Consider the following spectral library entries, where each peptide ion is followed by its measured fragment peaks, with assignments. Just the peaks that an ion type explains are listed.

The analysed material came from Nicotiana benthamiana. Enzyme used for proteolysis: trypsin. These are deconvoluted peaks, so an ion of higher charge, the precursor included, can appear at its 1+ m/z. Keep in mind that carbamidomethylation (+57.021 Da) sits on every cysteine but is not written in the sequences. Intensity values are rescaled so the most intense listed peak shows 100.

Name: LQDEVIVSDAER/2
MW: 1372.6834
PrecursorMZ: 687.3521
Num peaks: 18
175.119 15 y1
225.123 11 b2-17
242.150 31 b2
244.092 6 internal QD
342.202 10 internal EVI
344.144 8 internal DEV
357.177 12 b3
375.198 8 y3
486.220 11 b4
577.257 26 y5
585.288 8 b5
676.325 46 y6
789.409 72 y7
888.477 32 y8
1017.519 19 y9
1132.546 100 y10
1242.594 12 y11-18
1243.579 8 y11-17
ID confidence: very strong, 99%

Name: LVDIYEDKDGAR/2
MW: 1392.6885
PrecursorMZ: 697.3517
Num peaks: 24
136.076 5 immonium Y
175.119 7 y1
185.165 39 a2
201.123 11 internal DI-28
213.160 16 b2
229.118 2 internal DI
303.177 20 y3
328.186 48 b3
392.182 2 internal DIY
413.276 9 a4
418.205 4 y4
441.270 6 b4
491.249 2 internal VDIY
546.298 13 y5
661.325 16 y6
772.355 2 y7-18
790.368 28 y7
953.431 85 y8
1066.516 33 y9
1091.522 3 b9
1163.526 2 y10-18
1181.542 100 y10
1280.610 25 y11
1393.691 66 prec
ID confidence: very strong, 99%

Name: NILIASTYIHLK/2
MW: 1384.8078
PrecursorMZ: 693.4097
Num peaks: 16
129.102 29 y1-18
136.076 19 immonium Y
147.113 19 y1
157.133 18 internal IA-28
185.128 15 internal IA
199.180 23 internal IL-28
200.139 100 a2
227.175 21 internal IL
228.134 79 b2
341.217 79 b3
397.255 20 y3
861.483 54 y7
932.520 95 y8
1045.604 78 y9
1158.687 73 y10
1385.809 37 prec
ID confidence: very strong, 99%

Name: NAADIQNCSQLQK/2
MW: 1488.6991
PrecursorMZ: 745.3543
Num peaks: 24
129.102 9 y1-18
130.086 9 y1-17
147.113 22 y1
158.092 65 a2
186.087 100 b2
240.098 15 b3-17
242.150 9 internal IQ
257.125 40 b3
258.109 11 internal AAD
258.144 15 y2-17
275.172 17 y2
355.125 16 b4-17
372.151 82 b4
388.255 20 y3
485.235 13 b5
603.345 24 y5
763.375 28 y6
877.418 90 y7
988.451 54 y8-17
1005.477 91 y8
1118.562 50 y9
1216.562 12 y10-17
1233.588 95 y10
1304.621 47 y11
ID confidence: very strong, 99%